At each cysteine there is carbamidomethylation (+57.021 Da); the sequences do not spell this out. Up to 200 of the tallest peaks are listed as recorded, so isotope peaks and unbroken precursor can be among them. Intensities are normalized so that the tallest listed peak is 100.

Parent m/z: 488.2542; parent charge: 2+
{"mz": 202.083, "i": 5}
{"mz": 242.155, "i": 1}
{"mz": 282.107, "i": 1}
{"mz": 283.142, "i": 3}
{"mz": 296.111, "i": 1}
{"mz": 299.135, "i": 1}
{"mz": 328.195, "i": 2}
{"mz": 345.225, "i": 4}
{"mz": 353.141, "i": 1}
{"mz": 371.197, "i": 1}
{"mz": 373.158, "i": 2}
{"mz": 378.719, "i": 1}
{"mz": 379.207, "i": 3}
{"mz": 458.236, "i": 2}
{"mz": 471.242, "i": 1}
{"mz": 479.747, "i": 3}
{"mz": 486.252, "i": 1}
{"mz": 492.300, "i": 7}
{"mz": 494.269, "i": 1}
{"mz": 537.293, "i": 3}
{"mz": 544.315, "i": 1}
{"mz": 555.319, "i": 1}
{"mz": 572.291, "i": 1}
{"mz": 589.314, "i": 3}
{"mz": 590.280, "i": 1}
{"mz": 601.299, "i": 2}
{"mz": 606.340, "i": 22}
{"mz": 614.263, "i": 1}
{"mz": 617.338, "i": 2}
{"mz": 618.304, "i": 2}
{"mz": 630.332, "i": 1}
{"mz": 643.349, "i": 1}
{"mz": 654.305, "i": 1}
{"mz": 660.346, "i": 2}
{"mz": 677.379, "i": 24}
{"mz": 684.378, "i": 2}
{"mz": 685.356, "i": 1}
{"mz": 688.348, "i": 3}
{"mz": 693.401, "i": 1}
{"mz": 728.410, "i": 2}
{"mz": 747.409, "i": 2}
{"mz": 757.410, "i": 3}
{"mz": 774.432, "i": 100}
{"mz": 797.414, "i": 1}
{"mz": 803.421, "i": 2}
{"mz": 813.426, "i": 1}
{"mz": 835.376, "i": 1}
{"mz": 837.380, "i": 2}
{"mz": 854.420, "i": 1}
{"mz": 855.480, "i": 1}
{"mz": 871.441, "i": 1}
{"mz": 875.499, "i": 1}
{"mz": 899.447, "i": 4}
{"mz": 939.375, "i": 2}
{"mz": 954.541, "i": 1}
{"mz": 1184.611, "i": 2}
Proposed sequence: SNPANFGLR - 99%
Modified residues: none
Calculated mass: 974.4934 Da
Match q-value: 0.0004
Measured neutral mass: 974.494 Da
Peak identities:
774.432  y7
677.379  y6
606.340  y5
492.300  y4
202.083  b2
345.225  y3
589.314  y5-NH3
283.142  internal NPA
479.747  precursor-NH3^2
757.410  y7-NH3
379.207  y7-NH3^2
660.346  y6-NH3
328.195  y3-NH3
353.141  b4-NH3
282.107  b3-NH3
299.135  b3
614.263  b6-NH3
871.441  y8-NH3

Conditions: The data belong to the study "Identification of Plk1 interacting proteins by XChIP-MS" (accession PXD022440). Species: Xenopus laevis. Digestion of the proteins employed trypsin. Run on TripleTOF 4600.